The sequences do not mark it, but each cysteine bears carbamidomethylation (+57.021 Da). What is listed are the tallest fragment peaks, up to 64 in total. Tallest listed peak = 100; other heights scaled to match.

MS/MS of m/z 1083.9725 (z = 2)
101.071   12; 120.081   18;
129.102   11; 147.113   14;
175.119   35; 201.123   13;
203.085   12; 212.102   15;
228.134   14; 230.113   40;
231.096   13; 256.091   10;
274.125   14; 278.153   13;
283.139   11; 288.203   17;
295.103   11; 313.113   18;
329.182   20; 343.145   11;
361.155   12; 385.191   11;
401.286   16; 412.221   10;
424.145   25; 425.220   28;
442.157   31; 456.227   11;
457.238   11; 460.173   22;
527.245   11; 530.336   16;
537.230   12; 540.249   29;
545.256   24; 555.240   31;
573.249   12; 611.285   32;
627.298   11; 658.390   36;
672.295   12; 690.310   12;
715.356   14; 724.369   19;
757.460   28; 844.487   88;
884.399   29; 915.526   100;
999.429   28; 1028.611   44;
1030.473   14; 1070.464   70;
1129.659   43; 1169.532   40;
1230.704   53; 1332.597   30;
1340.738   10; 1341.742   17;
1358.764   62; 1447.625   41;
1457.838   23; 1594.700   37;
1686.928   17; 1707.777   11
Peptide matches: {"GN[Deamidated]GTELFDYVADCLADFMK": "probable"}
Elemental formula: C95H139N21O33S2 | Error: +0.9 ppm | Backbone bonds with an ion: 14 of 18 | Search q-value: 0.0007 | Protein's organism: Mus musculus | Observed mass: 2165.930 Da
Matched peaks: y9 at 1070.464, y12 at 1447.625, y10 at 1169.532, y13 at 1594.700, y5 at 611.285, b6-H2O at 555.240, b5-H2O at 442.157, y11 at 1332.597, y4 at 540.249, y7 at 884.399, y3 at 425.220, y8 at 999.429, a6 at 545.256, y6 at 724.369, F immonium at 120.081, b4-H2O at 313.113, y1 at 147.113, y2 at 278.153, b6 at 573.249, y14 at 1707.777, y1-H2O at 129.102

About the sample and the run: The analysed material came from Mus musculus. Sample conditions: genotype: wild type; material: intestine; extract: integral membrane fraction (carbonate-extracted); time: adult. Digestion enzyme: trypsin.